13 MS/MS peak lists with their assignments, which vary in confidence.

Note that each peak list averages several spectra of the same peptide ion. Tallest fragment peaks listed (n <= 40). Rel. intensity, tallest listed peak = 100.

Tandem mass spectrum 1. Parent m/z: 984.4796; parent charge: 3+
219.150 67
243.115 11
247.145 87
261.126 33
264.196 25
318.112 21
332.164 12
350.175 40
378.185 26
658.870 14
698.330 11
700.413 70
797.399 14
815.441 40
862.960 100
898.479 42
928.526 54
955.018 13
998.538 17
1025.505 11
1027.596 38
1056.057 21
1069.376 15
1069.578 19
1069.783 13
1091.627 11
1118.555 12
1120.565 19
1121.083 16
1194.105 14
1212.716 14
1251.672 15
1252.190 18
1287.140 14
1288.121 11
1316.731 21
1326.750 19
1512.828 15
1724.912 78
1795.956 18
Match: VFMADFEDSLAPDWNK[+58.0055]VIDGQINLR [90%]
Modifications: carboxymethylation on K16 | Calculated monoisotopic mass: 2950.4171 Da | Explained intensity: 36% | From protein: Malate synthase A (aceB, P08997)
Peaks accounted for: 247.145 b2, 700.413 y6, 219.150 a2, 928.526 y8, 815.441 y7, 1027.596 y9, 378.185 b3, 318.112 internal MAD

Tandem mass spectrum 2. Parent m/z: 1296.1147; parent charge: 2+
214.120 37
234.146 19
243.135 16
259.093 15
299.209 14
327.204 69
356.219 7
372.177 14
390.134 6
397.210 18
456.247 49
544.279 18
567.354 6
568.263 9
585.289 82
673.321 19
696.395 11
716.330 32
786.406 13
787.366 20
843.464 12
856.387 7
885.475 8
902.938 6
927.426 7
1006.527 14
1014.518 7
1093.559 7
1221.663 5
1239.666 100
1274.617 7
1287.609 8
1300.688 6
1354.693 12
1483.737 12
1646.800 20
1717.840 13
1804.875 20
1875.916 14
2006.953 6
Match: [+43.0058]-GLIEEMASAYEDPKEVIEFYSK [99%]
Modifications: carbamylation on the N-terminus | Calculated monoisotopic mass: 2590.2149 Da | Explained intensity: 93% | From protein: Trigger factor (tig, P0A850)
Peaks accounted for: 1239.666 y10, 585.289 b5, 327.204 b3, 456.247 b4, 214.120 b2, 716.330 b6, 1646.800 y13, 1804.875 y15, 787.366 b7, 234.146 y2, 673.321 y5, 544.279 y4, 397.210 y3, 243.135 internal IE, 259.093 internal EE, 1875.916 y16, 299.209 a3, 372.177 internal IEE, 786.406 y6, 1717.840 y14, 1483.737 y12, 1354.693 y11, 696.395 internal PKEVIE, 885.475 y7, 1287.609 p-NH3^2, 927.426 b9-H2O, 856.387 b8-H2O, 356.219 internal LIE, 1014.518 y8, 2006.953 y17, 902.938 y15^2, 567.354 internal PKEVI, 390.134 internal EEM, 1221.663 y10-H2O

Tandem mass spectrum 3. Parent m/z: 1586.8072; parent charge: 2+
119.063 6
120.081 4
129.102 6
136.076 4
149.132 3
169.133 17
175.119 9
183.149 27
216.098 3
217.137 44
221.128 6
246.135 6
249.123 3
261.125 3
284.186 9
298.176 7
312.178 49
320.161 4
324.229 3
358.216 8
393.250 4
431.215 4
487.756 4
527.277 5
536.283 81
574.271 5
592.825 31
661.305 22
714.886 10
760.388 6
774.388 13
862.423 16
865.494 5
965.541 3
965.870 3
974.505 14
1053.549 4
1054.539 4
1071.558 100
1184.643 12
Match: SAM[+15.9949]EPVWNGKEFVPRLMLPISLSFDHR [40%]; else SAMEPVWNGKEFVPRLM[+15.9949]LPISLSFDHR [40%]; else SAMEPVW[+15.9949]NGKEFVPRLMLPISLSFDHR [5%]
The doubt is over which residue is modified.
From protein: Dihydrolipoyllysine-residue acetyltransferase component of pyruvate dehydrogenase complex (aceF, P06959)
Peaks accounted for (best match): 1071.558 y9, 312.178 y2, 661.305 y5, 974.505 y8, 774.388 y6, 1184.643 y10, 175.119 y1, 358.216 internal LML, 298.176 internal PIS, 574.271 y4, 120.081 F immonium, 1054.539 y9-NH3, 1053.549 y9-H2O, 324.229 internal LPI

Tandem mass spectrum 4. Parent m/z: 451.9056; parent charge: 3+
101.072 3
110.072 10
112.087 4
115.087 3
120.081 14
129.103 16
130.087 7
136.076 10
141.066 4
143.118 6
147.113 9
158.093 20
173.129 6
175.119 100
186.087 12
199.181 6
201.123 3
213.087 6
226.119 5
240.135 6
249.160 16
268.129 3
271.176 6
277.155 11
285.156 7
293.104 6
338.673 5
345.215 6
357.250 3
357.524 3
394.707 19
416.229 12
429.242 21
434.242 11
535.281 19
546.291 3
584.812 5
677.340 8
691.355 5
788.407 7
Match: NAVPDAPRNPFR [90%]
Modifications: none | Calculated monoisotopic mass: 1352.6949 Da | Explained intensity: 50% | From protein: Uncharacterized protein YibQ (yibQ, P37691)
Peaks accounted for: 175.119 y1, 429.242 y7^2, 158.093 a2, 535.281 y9^2, 120.081 F immonium, 186.087 b2, 285.156 b3, 213.087 internal PD, 584.812 y10^2, 112.087 R-NH3 immonium, 268.129 b3-NH3

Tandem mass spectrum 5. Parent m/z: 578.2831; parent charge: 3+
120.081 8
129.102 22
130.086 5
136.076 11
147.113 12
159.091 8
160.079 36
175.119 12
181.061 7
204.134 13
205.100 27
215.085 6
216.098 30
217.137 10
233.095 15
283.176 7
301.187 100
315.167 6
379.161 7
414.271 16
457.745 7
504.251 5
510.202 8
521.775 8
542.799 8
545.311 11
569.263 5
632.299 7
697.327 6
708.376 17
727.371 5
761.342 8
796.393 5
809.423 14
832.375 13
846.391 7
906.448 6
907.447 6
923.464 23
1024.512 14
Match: SQIL[+15.9949]DEAKAEAEQER [90%]
Modifications: oxidation on L4 | Calculated monoisotopic mass: 1731.8275 Da | Explained intensity: 31% | From protein: ATP synthase subunit b (atpF, P0ABA0)
Peaks accounted for: 301.187 a3, 216.098 b2, 832.375 y7, 175.119 y1, 761.342 y6, 632.299 y5

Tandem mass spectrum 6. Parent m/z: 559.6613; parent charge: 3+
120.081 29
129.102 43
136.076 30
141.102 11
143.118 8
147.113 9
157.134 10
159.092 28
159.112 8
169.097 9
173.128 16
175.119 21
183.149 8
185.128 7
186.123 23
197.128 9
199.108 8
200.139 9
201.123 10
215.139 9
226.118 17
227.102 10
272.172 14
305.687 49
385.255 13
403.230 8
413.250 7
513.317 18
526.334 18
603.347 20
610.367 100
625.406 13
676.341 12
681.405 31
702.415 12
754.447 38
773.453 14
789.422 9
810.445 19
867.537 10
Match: NLK[+57.0215]IVELEAPQLPR [55%]; else [+57.0215]-NLKIVELEAPQLPR [40%]
The doubt is over which residue is modified.
From protein: D-methionine-binding lipoprotein MetQ (metQ, P28635)
Peaks accounted for (best match): 610.367 y5, 305.687 y5^2, 754.447 b6, 681.405 y6, 175.119 y1, 810.445 y7, 526.334 b4, 513.317 y4, 226.118 internal PQ, 272.172 y2, 773.453 y13-NH3^2, 625.406 b5, 385.255 y3, 141.102 internal AP-CO, 867.537 b7, 169.097 internal AP, 200.139 a2, 413.250 b3

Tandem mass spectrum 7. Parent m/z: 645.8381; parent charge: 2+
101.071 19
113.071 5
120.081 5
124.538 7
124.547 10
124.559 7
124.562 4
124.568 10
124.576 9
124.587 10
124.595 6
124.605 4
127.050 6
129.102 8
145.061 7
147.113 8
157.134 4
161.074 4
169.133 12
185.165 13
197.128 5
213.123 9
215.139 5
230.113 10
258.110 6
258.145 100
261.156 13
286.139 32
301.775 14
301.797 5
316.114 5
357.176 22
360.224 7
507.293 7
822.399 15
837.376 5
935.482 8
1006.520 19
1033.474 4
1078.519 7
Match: IVGAIFGDDEVR [60%]
Peaks accounted for: 185.165 a2, 1078.519 y10, 837.376 y7, 120.081 F immonium

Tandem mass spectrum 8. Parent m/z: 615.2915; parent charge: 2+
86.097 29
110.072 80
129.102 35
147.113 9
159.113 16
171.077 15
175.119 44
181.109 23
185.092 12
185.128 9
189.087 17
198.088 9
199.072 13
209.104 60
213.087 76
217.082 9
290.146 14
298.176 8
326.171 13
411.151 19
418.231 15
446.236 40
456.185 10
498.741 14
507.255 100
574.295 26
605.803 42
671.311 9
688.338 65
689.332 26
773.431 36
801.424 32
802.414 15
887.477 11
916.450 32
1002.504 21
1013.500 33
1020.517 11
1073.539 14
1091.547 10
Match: Q[+0.9840]SPDINQGVDR [99%]
Modifications: deamidation on Q1 | Calculated monoisotopic mass: 1228.5684 Da | Explained intensity: 59% | From protein: S-adenosylmethionine synthase (metK, P0A817)
Peaks accounted for: 507.255 y9^2, 213.087 internal PD, 688.338 y6, 175.119 y1, 446.236 y4, 1013.500 y9, 916.450 y8, 801.424 y7, 86.097 L/I immonium, 689.332 y6+i, 574.295 y5, 411.151 b4-H2O, 189.087 a2, 802.414 y7+i, 290.146 y2, 498.741 y9-NH3^2, 199.072 b2-H2O, 326.171 internal PDI, 185.092 internal SP, 671.311 y6-NH3, 217.082 b2

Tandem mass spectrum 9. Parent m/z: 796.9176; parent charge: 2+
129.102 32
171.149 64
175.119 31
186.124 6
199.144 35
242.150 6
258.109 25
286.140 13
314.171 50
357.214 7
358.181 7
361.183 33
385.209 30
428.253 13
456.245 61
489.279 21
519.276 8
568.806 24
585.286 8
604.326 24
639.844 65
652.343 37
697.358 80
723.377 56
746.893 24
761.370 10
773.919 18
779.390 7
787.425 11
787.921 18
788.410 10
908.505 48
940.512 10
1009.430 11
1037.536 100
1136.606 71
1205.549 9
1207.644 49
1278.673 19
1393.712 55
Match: VVDAAVEK[+58.0055]AYKGER [99%]
Modifications: carboxymethylation on K8 | Calculated monoisotopic mass: 1591.8206 Da | Explained intensity: 41% | From protein: Isocitrate dehydrogenase [NADP] (icd, P08200)
Peaks accounted for: 171.149 a2, 456.245 b5, 723.377 y6, 314.171 b3, 652.343 y5, 199.144 b2, 361.183 y3, 175.119 y1, 385.209 b4, 258.109 internal DAA, 489.279 y4, 428.253 a5, 286.140 internal VDA, 788.410 p-NH3^2, 357.214 a4, 242.150 internal AAV

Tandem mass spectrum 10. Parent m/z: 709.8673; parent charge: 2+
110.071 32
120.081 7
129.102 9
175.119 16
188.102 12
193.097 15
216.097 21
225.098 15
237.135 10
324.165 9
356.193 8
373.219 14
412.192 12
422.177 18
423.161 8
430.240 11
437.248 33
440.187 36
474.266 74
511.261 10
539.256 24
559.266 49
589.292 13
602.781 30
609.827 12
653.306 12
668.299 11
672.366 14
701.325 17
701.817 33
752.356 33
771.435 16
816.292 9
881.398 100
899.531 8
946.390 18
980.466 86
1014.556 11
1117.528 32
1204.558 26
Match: AEGFDKVEITGPR [90%]
Modifications: none | Calculated monoisotopic mass: 1417.7201 Da | Explained intensity: 10% | From protein: RepFIB replication protein A (repB, Q57154)
Peaks accounted for: 771.435 y7, 175.119 y1, 672.366 y6, 609.827 y11^2, 430.240 y4, 1014.556 y9, 899.531 y8, 120.081 F immonium

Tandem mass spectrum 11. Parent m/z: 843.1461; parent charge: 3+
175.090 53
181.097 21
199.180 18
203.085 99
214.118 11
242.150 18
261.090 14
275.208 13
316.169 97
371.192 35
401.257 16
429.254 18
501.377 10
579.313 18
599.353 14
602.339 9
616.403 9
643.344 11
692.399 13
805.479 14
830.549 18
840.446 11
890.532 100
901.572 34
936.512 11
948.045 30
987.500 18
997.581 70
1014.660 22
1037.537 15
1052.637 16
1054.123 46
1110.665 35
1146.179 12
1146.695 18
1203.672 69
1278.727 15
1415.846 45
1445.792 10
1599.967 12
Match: MALIVDPM[+57.0215]LATGGSVIATIDLLKK [95%]
Modifications: carbamidomethylation on M8 | Calculated monoisotopic mass: 2526.4165 Da | Explained intensity: 39% | From protein: Uracil phosphoribosyltransferase (upp, P0A8F0)
Peaks accounted for: 203.085 b2, 316.169 b3, 175.090 a2, 1415.846 y14, 901.572 y8, 1014.660 y9, 429.254 b4, 401.257 a4, 275.208 y2, 1599.967 y16, 643.344 b6, 501.377 y4, 616.403 y5

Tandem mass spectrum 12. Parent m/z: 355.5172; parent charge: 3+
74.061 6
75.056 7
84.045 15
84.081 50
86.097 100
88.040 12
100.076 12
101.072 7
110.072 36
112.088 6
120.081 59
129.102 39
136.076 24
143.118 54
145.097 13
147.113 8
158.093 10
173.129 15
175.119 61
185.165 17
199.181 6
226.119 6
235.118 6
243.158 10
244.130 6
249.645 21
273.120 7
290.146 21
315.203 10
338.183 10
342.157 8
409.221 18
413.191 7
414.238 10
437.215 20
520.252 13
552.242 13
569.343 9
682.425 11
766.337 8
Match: GIKDVS[+27.9949]FDR [99%]
Modifications: formylation on S6 | Calculated monoisotopic mass: 1063.5298 Da | Explained intensity: 57% | From protein: Large ribosomal subunit protein uL18 (rplR, P0C018)
Peaks accounted for: 86.097 L/I immonium, 175.119 y1, 120.081 F immonium, 143.118 a2, 84.081 K-NH3 immonium, 290.146 y2, 437.215 y3, 552.242 y4, 88.040 D immonium, 414.238 b4, 158.093 y1-NH3, 766.337 y6, 273.120 y2-NH3, 244.130 internal KD, 112.088 R-NH3 immonium

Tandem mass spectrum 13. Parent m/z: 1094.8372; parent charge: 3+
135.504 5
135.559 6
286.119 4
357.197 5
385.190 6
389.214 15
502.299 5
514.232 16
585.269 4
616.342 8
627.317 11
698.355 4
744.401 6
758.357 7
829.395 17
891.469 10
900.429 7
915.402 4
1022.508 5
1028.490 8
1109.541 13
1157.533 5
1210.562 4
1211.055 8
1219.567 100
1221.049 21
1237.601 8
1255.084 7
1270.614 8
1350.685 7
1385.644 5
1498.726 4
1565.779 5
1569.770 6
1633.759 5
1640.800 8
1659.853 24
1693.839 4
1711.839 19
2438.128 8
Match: PMGVEIMAPPGM[+15.9949]EEMTSQLQSMFQNLGGQK [55%]; else PMGVEIMAPPGMEEM[+15.9949]TSQLQSMFQNLGGQK [40%]
The doubt is over which residue is modified.
From protein: ATP-dependent protease ATPase subunit HslU (hslU, P0A6H5)
Peaks accounted for (best match): 829.395 b8, 514.232 b5, 389.214 y4, 1109.541 y10, 627.317 b6, 891.469 y8, 616.342 y6, 1237.601 y11, 1350.685 y12, 758.357 b7, 744.401 y7, 385.190 b4, 502.299 y5, 357.197 a4, 1022.508 y9, 1565.779 y14, 286.119 b3

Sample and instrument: Sample origin: Escherichia coli. MS/MS fragmentation: HCD.